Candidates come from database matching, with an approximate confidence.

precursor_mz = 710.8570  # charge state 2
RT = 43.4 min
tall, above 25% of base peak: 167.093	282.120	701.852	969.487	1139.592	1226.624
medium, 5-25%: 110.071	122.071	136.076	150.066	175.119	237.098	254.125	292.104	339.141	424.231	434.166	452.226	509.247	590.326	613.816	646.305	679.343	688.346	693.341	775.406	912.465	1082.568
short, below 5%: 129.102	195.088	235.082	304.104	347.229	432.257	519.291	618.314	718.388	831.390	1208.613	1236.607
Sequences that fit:
1) H(+57.02)SGIGHGQASSAVR - toss-up, 55%
2) (+57.02)-HSGIGHGQASSAVR - long shot, 35%
Positional isomers that this scan does not fully resolve.
Source protein: Filaggrin (FLG, P20930) | Organism: Homo sapiens | Measured neutral mass: 1419.699 Da
Peak annotations (best match): 110.071 = imm. H, 167.093 = a1, 175.119 = y1, 195.088 = int(GH), 254.125 = a2, 282.120 = b2, 339.141 = b3, 424.231 = a4, 432.257 = y4, 452.226 = b4, 509.247 = b5, 519.291 = y5, 590.326 = y6, 613.816 = y13(2+), 618.314 = a6, 646.305 = b6, 701.852 = precursor-H2O(2+), 718.388 = y7, 775.406 = y8, 831.390 = b8, 912.465 = y9, 969.487 = y10, 1082.568 = y11, 1139.592 = y12, 1208.613 = y13-H2O, 1226.624 = y13

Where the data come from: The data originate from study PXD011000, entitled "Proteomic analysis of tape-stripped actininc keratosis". The sample under study is from Homo sapiens. Sample details: material: skin stratum corneum (tape strip); clinical group: actinic keratosis lesion. Protease for the digest: trypsin. Which instrument and fragmentation? Q Exactive and HCD.